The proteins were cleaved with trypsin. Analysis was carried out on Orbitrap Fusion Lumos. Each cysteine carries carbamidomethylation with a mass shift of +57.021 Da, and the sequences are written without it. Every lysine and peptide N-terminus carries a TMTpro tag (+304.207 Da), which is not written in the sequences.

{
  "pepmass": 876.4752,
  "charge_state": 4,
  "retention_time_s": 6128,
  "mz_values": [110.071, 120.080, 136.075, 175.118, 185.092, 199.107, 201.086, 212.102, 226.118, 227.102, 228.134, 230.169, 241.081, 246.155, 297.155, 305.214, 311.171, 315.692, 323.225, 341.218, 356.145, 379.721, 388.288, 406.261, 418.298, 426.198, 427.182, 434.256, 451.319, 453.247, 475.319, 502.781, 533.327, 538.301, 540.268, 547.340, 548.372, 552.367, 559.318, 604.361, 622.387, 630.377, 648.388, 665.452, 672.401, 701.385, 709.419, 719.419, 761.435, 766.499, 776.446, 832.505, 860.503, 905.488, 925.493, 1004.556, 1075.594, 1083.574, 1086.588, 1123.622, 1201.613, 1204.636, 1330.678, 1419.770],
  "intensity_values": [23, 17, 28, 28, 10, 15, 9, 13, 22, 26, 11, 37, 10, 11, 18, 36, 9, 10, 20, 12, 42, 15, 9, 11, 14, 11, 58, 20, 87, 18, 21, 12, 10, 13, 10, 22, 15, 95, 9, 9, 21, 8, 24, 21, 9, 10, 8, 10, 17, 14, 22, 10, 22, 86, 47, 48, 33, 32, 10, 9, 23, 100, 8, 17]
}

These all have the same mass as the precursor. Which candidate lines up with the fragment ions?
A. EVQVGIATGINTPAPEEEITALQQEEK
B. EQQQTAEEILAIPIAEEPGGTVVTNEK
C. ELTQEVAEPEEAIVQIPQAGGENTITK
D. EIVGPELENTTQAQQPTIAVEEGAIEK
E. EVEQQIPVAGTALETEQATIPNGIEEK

Which one? C, ELTQEVAEPEEAIVQIPQAGGENTITK.

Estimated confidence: 0.99
Explained peaks: y1 (451.319); y2 (552.367); y3 (665.452); y4 (766.499); y8 (1123.622); y11 (1419.770); b1 (434.256); b2 (547.340); b3 (648.388); b4 (776.446); b5 (905.488); b6 (1004.556); b7 (1075.594); b8 (1204.636); y11-H2O²⁺ (701.385); b3-H2O (630.377); a1 (406.261); internal EP-CO (199.107); internal AE (201.086); internal PQ (226.118); internal EP (227.102); internal VQ (228.134); internal PQA (297.155); internal IVQ (341.218); internal EPE (356.145); internal AEPE (427.182); internal PEEAI (540.268); cleaved tag (305.214)